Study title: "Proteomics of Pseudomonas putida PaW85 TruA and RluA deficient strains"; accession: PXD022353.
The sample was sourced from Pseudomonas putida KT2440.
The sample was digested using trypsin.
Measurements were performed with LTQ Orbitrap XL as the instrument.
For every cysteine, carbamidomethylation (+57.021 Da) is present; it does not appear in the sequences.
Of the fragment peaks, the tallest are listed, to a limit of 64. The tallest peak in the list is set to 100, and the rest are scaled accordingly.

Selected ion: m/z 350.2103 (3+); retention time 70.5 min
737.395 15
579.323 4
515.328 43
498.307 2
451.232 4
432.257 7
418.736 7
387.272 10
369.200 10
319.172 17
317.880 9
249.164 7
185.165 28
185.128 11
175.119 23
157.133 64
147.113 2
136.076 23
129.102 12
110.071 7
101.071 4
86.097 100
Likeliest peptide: VIVGTFEKR
Confidence: 0.99
Close rivals: none
Modifications: none | Molecular formula: C48H81N13O13 | Precursor mass error: +1.3 ppm | Bond coverage: 5 of 8 | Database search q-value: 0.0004 | Species: Pseudomonas putida | Precursor neutral mass: 1047.609 Da
Interpreted peaks: imm(L/I) = 86.097 | y1+ = 175.119 | a2+ = 185.165 | y6++ = 369.200 | y7++ = 418.736 | y3+ = 432.257 | y4+ = 579.323 | y6+ = 737.395